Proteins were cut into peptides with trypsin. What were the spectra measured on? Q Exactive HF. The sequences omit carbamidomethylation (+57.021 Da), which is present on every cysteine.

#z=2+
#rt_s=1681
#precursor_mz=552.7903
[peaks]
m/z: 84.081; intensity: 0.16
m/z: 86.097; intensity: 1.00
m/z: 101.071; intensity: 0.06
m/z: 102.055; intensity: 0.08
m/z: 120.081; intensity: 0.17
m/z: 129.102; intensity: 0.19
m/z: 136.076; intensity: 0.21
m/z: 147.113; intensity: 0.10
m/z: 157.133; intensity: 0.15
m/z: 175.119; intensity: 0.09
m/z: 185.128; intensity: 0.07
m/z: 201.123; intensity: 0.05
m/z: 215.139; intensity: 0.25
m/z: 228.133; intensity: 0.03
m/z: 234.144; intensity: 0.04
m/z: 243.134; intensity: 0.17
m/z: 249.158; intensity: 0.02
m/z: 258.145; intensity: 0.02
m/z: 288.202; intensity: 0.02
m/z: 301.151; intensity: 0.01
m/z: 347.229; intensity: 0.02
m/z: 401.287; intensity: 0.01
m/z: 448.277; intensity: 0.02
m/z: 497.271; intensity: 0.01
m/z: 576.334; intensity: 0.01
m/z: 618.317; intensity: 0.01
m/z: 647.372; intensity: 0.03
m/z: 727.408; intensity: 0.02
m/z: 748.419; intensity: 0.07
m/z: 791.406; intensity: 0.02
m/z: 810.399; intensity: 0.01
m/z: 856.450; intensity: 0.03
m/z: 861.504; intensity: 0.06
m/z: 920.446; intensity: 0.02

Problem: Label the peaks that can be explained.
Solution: 86.097 -> imm L/I; 102.055 -> imm E; 157.133 -> a2; 175.119 -> y1; 185.128 -> b2; 288.202 -> y2; 401.287 -> y3; 727.408 -> y6-CH4SO; 791.406 -> y6; 856.450 -> y7-CH4SO; 920.446 -> y7

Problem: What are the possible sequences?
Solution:
  ALENEM(ox)LLR [near certain, 99%]
Another precursor seems to contribute: LEITAQTISK, 2+, precursor 552.32. Ions: 147.113 -> y1; 234.144 -> y2; 243.134 -> b2; 347.229 -> y3; 448.277 -> y4; 576.334 -> y5; 647.372 -> y6; 748.419 -> y7; 861.504 -> y8